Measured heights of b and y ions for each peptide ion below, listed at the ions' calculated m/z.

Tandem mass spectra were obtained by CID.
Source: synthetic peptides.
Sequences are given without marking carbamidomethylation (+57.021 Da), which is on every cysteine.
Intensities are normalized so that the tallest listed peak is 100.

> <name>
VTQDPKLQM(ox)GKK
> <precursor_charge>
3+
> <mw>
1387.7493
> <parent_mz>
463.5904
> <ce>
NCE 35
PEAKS
201.123/9% "b2",391.724/3% "b7²⁺",424.755/4% "y7²⁺",444.209/20% "b4",473.281/57% "y8²⁺",529.271/2% "b9²⁺",530.795/15% "y9²⁺",594.824/100% "y10²⁺",621.829/4% "b11²⁺",645.348/44% "y11²⁺"
720.407/2% "y6"
//

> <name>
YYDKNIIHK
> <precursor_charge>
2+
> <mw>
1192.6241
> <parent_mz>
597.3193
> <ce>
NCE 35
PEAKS
284.172/30% "y2",285.632/2% "b4²⁺",327.134/23% "b2",376.742/10% "y6²⁺",397.256/19% "y3",399.195/5% "b6²⁺",434.256/34% "y7²⁺",442.161/32% "b3",455.737/2% "b7²⁺",510.340/38% "y4"
515.788/67% "y8²⁺",524.267/69% "b8²⁺",570.256/32% "b4",624.383/49% "y5",684.299/14% "b5",752.478/49% "y6",797.383/26% "b6",867.505/100% "y7",910.467/83% "b7",1030.568/10% "y8"
1047.526/81% "b8"
//

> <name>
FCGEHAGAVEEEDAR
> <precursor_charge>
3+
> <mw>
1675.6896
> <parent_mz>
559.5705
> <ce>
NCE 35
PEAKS
175.119/4% "y1",245.616/2% "y4²⁺",246.156/43% "y2",308.106/20% "b2",310.138/3% "y5²⁺",316.118/4% "b5²⁺",351.637/4% "b6²⁺",361.183/14% "y3",365.128/4% "b3",374.659/5% "y6²⁺"
380.148/4% "b7²⁺",415.666/24% "b8²⁺",424.193/9% "y7²⁺",459.712/1% "y8²⁺",465.200/36% "b9²⁺",488.223/1% "y9²⁺",490.226/27% "y4",494.170/4% "b4",523.741/8% "y10²⁺",529.722/21% "b10²⁺"
592.271/8% "y11²⁺",594.243/23% "b11²⁺",619.268/55% "y5",631.229/10% "b5",656.792/3% "y12²⁺",658.764/6% "b12²⁺",685.303/100% "y13²⁺",702.266/4% "b6",716.278/68% "b13²⁺",748.311/73% "y6"
751.796/6% "b14²⁺",759.288/3% "b7",765.318/40% "y14²⁺",830.325/25% "b8",847.379/13% "y7",918.416/3% "y8",929.393/25% "b9",975.438/8% "y9",1046.475/3% "y10",1058.436/7% "b10"
//

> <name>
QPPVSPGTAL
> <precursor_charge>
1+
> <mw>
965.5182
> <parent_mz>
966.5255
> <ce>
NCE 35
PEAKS
422.240/3% "b4",458.261/100% "y5",509.272/6% "b5",545.293/33% "y6",663.346/1% "b7",741.414/22% "y8",764.394/4% "b8",835.431/23% "b9",838.467/6% "y9"
//

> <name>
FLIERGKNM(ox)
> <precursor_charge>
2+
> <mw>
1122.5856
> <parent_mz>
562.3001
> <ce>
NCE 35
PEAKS
166.053/11% "y1",233.110/79% "y4²⁺",261.160/58% "b2",280.096/26% "y2",374.244/11% "b3",375.682/5% "y6²⁺",408.191/5% "y3",422.756/16% "b7²⁺",432.224/100% "y7²⁺",465.213/21% "y4"
479.777/63% "b8²⁺",488.766/95% "y8²⁺",503.286/11% "b4",621.314/37% "y5",659.388/21% "b5",716.409/5% "b6",750.356/58% "y6",844.504/89% "b7",863.440/95% "y7",958.547/32% "b8"
976.524/11% "y8"
//

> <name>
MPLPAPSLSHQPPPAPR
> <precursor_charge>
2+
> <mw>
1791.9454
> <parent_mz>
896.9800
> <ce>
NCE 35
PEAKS
272.172/2% "y2",342.185/7% "b3",440.262/2% "y4",510.274/4% "b5",537.314/6% "y5",607.327/3% "b6",634.367/73% "y6",642.346/27% "y12²⁺",677.865/2% "y13²⁺",726.391/100% "y14²⁺"
762.426/8% "y7",782.933/29% "y15²⁺",807.443/2% "b8",831.460/5% "y16²⁺",899.485/1% "y8",986.517/9% "y9",1031.534/4% "b10",1099.601/3% "y10",1159.593/36% "b11",1186.633/2% "y11"
1256.646/3% "b12",1283.686/26% "y12",1354.723/5% "y13",1451.775/22% "y14",1521.788/2% "b15",1564.859/3% "y15"
//

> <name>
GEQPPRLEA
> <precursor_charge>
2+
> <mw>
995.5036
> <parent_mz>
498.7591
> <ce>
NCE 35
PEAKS
187.071/11% "b2",219.098/1% "y2",315.130/27% "b3",332.182/4% "y3",333.172/5% "b6²⁺",341.698/5% "y6²⁺",389.714/6% "b7²⁺",405.727/28% "y7²⁺",412.183/4% "b4",454.235/67% "b8²⁺"
470.248/4% "y8²⁺",488.283/2% "y4",585.336/4% "y5",665.337/11% "b6",682.388/100% "y6",778.421/6% "b7",810.447/4% "y7",907.463/2% "b8"
//

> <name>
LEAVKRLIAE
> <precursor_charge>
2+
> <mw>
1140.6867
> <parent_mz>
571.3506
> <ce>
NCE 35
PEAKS
219.098/3% "y2",243.134/15% "b2",314.171/14% "b3",332.182/2% "y3",349.221/1% "b6²⁺",365.235/2% "y6²⁺",405.763/100% "b7²⁺",413.239/4% "b4",414.769/9% "y7²⁺",450.287/50% "y8²⁺"
462.305/11% "b8²⁺",497.824/34% "b9²⁺",514.809/14% "y9²⁺",541.334/5% "b5",601.367/12% "y5",697.436/5% "b6",729.462/23% "y6",810.520/23% "b7",828.530/17% "y7",899.567/30% "y8"
923.604/9% "b8",994.641/1% "b9",1028.610/1% "y9"
//

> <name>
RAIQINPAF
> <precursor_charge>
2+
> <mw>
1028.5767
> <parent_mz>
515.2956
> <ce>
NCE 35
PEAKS
166.086/5% "y1",237.123/4% "y2",334.176/29% "y3",341.230/2% "b3",348.711/5% "b6²⁺",397.238/33% "b7²⁺",432.756/100% "b8²⁺",448.219/11% "y4",469.288/3% "b4",561.303/1% "y5"
582.372/11% "b5",696.415/37% "b6",864.505/15% "b8"
//

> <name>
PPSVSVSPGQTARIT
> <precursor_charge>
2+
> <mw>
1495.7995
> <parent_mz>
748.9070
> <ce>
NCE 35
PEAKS
282.145/6% "b3",381.213/11% "b4",389.251/2% "y3",422.238/4% "y8²⁺",460.288/5% "y4",468.245/9% "b5",558.804/4% "y11²⁺",561.336/8% "y5",567.314/11% "b6",608.338/2% "y12²⁺"
632.836/55% "b13²⁺",651.854/2% "y13²⁺",654.346/13% "b7",689.394/53% "y6",700.381/32% "y14²⁺",808.420/1% "b9",843.468/96% "y8",930.500/100% "y9",936.479/4% "b10",1029.569/28% "y10"
1037.526/3% "b11",1108.563/2% "b12",1116.601/48% "y11",1215.669/11% "y12",1302.701/14% "y13",1399.754/8% "y14"
//

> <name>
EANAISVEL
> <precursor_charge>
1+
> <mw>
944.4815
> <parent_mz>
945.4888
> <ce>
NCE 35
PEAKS
315.130/4% "b3",386.167/14% "b4",447.245/4% "y4",499.251/53% "b5",560.329/10% "y5",586.283/16% "b6",631.366/4% "y6",685.352/65% "b7",745.409/6% "y7",814.394/100% "b8"
//